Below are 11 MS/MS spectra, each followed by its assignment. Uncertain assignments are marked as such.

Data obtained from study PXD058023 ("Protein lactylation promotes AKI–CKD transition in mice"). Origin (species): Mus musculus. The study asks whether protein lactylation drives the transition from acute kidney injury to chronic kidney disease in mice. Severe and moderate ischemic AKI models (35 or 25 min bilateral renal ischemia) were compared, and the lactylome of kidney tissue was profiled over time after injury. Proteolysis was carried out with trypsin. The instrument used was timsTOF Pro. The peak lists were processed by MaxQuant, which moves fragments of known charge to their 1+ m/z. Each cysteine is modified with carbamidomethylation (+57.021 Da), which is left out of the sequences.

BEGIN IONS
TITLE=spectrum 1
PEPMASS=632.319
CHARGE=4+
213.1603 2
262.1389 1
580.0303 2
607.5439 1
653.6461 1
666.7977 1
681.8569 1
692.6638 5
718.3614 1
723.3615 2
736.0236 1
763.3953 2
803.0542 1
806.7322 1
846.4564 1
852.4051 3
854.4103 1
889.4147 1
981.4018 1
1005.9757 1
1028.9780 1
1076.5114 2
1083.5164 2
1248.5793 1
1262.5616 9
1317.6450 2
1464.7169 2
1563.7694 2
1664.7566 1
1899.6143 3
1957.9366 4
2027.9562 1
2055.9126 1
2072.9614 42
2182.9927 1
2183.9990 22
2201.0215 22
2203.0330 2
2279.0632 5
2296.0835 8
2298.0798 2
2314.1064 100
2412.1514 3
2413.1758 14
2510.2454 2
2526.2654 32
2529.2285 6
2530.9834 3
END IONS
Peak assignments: 213.1603 b(2) | 262.1389 y(2) | 723.3615 y(6) | 852.4051 y(7) | 1076.5114 b(18)++ | 1317.6450 y(10) | 1464.7169 y(11) | 1563.7694 y(12) | 1957.9366 y(16) | 2055.9126 y(17)-NH3 | 2072.9614 y(17) | 2182.9927 y(18)-H2O | 2183.9990 y(18)-NH3 | 2201.0215 y(18) | 2296.0835 y(19)-H2O | 2314.1064 y(19) | 2413.1758 y(20) | 2526.2654 parent
Shortlist: {"LVLQN[Deamidated]GAHEVFNHK[hydroxyisobutyryl]EANYIDK": 0.40}

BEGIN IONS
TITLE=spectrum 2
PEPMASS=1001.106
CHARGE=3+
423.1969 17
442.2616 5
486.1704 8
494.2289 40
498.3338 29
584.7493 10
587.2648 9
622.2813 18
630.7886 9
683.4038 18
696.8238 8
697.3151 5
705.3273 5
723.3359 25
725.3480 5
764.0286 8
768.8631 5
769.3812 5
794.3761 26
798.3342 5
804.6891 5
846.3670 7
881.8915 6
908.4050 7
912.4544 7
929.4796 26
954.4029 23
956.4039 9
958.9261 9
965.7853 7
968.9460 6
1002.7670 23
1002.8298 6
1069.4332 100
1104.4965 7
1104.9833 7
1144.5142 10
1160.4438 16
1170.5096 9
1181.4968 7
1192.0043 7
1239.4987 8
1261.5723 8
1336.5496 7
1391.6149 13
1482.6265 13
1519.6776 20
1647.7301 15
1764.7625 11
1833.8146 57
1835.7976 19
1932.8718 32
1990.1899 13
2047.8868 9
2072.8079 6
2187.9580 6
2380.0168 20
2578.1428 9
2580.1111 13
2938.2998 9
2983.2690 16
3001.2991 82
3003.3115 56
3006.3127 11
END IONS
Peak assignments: 423.1969 y(3) | 494.2289 y(4) | 498.3338 b(4) | 584.7493 y(10)++ | 622.2813 y(5) | 630.7886 b(11)++ | 683.4038 b(6) | 705.3273 y(6)-H2O | 723.3359 y(6) | 794.3761 y(7) | 881.8915 b(15)++ | 908.4050 b(16)-H2O++ | 912.4544 b(8)-NH3 | 929.4796 b(8) | 954.4029 y(8) | 1069.4332 y(9) | 1104.4965 y(10)-CH4SO | 1181.4968 b(21)-H2O++ | 1336.5496 y(12)-H2O | 1391.6149 b(12) | 1482.6265 y(13) | 1519.6776 b(13) | 1647.7301 b(14) | 1833.8146 b(16) | 1932.8718 b(17) | 2047.8868 b(18) | 2072.8079 y(18) | 2380.0168 b(21) | 3001.2991 parent
Shortlist: {"AVIK[hydroxyisobutyryl]NADMSEDMQQDAVDCATQAM[Oxidation]EK": 0.45}

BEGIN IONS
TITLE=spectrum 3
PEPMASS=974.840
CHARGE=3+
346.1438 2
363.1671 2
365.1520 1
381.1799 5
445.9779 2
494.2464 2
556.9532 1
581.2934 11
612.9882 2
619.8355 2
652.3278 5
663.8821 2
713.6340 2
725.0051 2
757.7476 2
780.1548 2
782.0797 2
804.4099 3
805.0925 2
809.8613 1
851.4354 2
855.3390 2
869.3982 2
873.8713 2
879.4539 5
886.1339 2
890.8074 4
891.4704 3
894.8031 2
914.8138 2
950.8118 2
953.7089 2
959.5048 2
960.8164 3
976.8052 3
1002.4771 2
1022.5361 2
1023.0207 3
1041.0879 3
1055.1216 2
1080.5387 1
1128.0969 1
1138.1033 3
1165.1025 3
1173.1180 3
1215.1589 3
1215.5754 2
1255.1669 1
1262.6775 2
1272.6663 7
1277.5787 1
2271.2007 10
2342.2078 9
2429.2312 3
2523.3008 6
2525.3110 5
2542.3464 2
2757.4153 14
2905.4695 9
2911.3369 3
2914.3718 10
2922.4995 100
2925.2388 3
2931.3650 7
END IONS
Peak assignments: 363.1671 y(3)-H2O | 381.1799 y(3) | 581.2934 y(5) | 652.3278 y(6) | 851.4354 b(14)++ | 879.4539 y(8) | 1022.5361 b(17)++ | 1262.6775 b(22)-H2O++ | 1272.6663 y(22)++ | 2271.2007 b(19) | 2342.2078 b(20) | 2429.2312 b(21) | 2525.3110 b(22)-NH3 | 2542.3464 b(22) | 2757.4153 b(24) | 2922.4995 parent
Shortlist: {"QHLQIQSSQSHLNK[Lactyl]TIQNLASIQSF": 0.40}

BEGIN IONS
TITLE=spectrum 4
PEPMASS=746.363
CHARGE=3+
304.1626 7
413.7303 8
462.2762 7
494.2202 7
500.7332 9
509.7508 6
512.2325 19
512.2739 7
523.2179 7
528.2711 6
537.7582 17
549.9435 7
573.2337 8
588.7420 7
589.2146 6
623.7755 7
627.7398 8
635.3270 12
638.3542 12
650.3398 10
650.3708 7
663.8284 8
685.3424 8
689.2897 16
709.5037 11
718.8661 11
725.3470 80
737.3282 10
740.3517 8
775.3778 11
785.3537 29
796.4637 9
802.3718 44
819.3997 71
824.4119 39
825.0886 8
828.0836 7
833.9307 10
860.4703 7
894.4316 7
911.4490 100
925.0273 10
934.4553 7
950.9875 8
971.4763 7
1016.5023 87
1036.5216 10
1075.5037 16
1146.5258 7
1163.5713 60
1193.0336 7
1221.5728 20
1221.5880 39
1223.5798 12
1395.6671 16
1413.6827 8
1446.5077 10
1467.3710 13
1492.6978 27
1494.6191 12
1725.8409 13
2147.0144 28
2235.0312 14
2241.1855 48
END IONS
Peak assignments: 494.2202 b(5)-NH3 | 512.2325 y(4) | 537.7582 y(9)++ | 663.8284 b(10)++ | 725.3470 y(6) | 740.3517 parent-H2O+++ | 785.3537 b(7)-NH3 | 802.3718 b(7) | 824.4119 y(7) | 894.4316 y(8)-NH3 | 911.4490 y(8) | 1016.5023 b(8) | 1163.5713 b(9) | 1221.5728 y(10) | 1395.6671 b(11)-H2O | 1413.6827 b(11) | 1725.8409 b(14)
Shortlist: {"LGPNEQYK[hydroxyisobutyryl]FYSVNVDYSK": 0.40}

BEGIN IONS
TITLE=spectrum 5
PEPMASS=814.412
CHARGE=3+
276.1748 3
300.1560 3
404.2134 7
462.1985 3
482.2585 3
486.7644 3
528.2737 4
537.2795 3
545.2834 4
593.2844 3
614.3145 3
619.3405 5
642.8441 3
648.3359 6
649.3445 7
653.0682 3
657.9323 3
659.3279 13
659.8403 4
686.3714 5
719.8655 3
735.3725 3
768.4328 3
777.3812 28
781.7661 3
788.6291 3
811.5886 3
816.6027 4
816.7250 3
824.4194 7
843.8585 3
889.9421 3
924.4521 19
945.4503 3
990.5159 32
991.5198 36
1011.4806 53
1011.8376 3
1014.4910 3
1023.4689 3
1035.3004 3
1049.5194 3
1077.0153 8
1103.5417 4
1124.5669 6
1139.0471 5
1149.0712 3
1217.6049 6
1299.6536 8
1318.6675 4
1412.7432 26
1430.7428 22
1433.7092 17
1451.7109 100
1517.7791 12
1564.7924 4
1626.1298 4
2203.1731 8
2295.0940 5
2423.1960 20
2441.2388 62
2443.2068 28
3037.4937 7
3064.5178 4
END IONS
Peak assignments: 276.1748 b(2) | 300.1560 LDA internal | 404.2134 y(4) | 619.3405 b(4) | 648.3359 y(6) | 659.3279 b(10)++ | 777.3812 y(7) | 824.4194 b(13)-NH3++ | 924.4521 y(8) | 990.5159 b(7) | 991.5198 b(7) iso1 | 1011.4806 y(9) | 1077.0153 b(17)++ | 1103.5417 b(18)-H2O++ | 1124.5669 y(10) | 1139.0471 b(19)-H2O++ | 1299.6536 b(10)-H2O | 1412.7432 b(11)-H2O | 1430.7428 b(11) | 1433.7092 y(13)-H2O | 1451.7109 y(13) | 1517.7791 b(12) | 1564.7924 y(14) | 2295.0940 b(19)
Shortlist: {"FKK[hydroxyisobutyryl]EEEIPETISFEMLDAAK": 0.70, "FK[hydroxyisobutyryl]KEEEIPETISFEMLDAAK": 0.15}
These differ only in where the modification sits.
Organism: Mus musculus

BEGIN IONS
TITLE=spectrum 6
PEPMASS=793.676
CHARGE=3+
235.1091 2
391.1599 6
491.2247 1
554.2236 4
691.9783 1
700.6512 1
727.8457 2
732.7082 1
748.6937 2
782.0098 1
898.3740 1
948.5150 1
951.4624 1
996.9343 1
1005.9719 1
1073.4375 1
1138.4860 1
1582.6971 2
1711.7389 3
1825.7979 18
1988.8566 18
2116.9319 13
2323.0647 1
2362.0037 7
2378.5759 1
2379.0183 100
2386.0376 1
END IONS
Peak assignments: 235.1091 a(2) | 391.1599 b(3) | 554.2236 b(4) | 1582.6971 y(12) | 1711.7389 y(13) | 1825.7979 y(14) | 1988.8566 y(15) | 2116.9319 y(16) | 2379.0183 parent
Shortlist: {"DFQYNEEEMK[hydroxyisobutyryl]ADKEEMTR": 0.20, "DFQYNEEEMKADK[hydroxyisobutyryl]EEMTR": 0.15}
These differ only in where the modification sits.

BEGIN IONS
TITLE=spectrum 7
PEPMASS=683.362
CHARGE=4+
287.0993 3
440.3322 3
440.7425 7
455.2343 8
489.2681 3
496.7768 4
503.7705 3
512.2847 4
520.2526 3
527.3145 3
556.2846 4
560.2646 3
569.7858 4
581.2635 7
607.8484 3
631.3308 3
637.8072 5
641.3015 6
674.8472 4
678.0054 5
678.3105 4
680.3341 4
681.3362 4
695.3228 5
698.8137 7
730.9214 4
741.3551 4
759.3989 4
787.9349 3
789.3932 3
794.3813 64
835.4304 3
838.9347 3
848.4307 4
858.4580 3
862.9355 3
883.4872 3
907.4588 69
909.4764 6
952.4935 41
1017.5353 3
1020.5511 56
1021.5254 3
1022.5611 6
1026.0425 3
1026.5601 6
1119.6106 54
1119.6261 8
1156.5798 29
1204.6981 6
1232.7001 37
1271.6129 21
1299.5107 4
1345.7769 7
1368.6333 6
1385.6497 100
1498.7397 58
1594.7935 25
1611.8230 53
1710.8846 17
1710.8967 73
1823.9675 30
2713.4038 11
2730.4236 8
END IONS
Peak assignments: 287.0993 NN[Deamidated]G internal | 569.7858 y(12)-H2O++ | 581.2635 b(6) | 607.8484 b(12)-H2O++ | 680.3341 b(7) | 741.3551 y(15)-NH3++ | 787.9349 b(15)++ | 794.3813 b(8) | 907.4588 b(9) | 952.4935 y(10) | 1017.5353 y(20)-NH3++ | 1020.5511 b(10) | 1026.0425 y(20)++ | 1119.6106 b(11) | 1156.5798 y(12) | 1204.6981 a(12) | 1232.7001 b(12) | 1271.6129 y(13) | 1345.7769 b(13) | 1368.6333 y(14)-NH3 | 1385.6497 y(14) | 1498.7397 y(15) | 1594.7935 y(16)-NH3 | 1611.8230 y(16) | 1710.8967 y(17) | 1823.9675 y(18) | 2730.4236 parent
Shortlist: {"EHGGSIVNIIVLLNN[Deamidated]GFPTAAHTGAAR": 0.90}
Calculated monoisotopic mass: 2729.4249 Da; Bonds covered: 11 of 26; Organism: Mus musculus

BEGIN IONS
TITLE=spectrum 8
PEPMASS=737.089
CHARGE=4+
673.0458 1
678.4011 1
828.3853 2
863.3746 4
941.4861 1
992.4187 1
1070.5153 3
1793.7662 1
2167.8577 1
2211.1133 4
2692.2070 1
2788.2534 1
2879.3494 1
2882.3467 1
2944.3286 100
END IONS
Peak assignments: 673.0458 y(21)++++ | 678.4011 y(6) | 2167.8577 b(17) | 2788.2534 y(22) | 2944.3286 parent
Shortlist: {"GVVHDDM[Oxidation]ECSHYMK[hydroxyisobutyryl]NFDVGHVPIR with an M+1 precursor": 0.15, "GVVHDDMECSHYM[Oxidation]K[hydroxyisobutyryl]NFDVGHVPIR with an M+1 precursor": 0.15}
These differ only in where the modification sits.

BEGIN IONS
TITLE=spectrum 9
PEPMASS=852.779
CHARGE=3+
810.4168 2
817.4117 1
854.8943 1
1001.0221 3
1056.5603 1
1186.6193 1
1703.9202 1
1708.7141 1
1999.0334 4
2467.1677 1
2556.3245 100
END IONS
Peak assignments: 1056.5603 y(19)++ | 1186.6193 b(12) | 1999.0334 y(18) | 2556.3245 parent
Shortlist: {"AIEMLGGELGSKK[hydroxyisobutyryl]PVHPNDHVNK": 0.20, "AIEMLGGELGSK[hydroxyisobutyryl]KPVHPNDHVNK": 0.10}
These differ only in where the modification sits.

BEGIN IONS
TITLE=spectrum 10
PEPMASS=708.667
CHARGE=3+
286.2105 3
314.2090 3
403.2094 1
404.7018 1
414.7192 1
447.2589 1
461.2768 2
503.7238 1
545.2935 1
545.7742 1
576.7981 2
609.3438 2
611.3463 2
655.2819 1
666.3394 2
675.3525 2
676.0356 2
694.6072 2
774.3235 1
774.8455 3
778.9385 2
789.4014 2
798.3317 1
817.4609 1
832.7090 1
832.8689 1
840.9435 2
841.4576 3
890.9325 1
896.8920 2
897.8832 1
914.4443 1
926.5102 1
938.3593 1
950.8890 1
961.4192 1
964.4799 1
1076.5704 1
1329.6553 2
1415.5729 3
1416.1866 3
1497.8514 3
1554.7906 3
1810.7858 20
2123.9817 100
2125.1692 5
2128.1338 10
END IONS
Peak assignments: 286.2105 a(2) | 314.2090 b(2) | 461.2768 b(3) | 503.7238 y(8)++ | 774.3235 y(6)-NH3 | 774.8455 y(12)++ | 817.4609 b(6) | 896.8920 y(14)-H2O++ | 914.4443 b(7)-H2O | 1810.7858 y(14) | 2123.9817 parent
Shortlist: {"K[Lactyl]IFDLQDWSQEDERDK": 0.40}

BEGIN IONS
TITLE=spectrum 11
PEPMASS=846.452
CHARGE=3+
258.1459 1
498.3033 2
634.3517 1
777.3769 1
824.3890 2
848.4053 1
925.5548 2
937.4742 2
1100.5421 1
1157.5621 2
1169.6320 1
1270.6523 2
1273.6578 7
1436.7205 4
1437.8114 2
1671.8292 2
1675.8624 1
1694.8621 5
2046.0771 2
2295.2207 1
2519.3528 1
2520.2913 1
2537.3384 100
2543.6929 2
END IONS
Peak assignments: 498.3033 y(3) | 634.3517 y(10)++ | 824.3890 b(9) | 925.5548 y(7) | 937.4742 b(10) | 1100.5421 b(11) | 1157.5621 b(12) | 1270.6523 b(13) | 1437.8114 y(12) | 2537.3384 parent
Shortlist: {"VGSHITGGDIYGIVNENSLIK[hydroxyisobutyryl]HK": 0.40}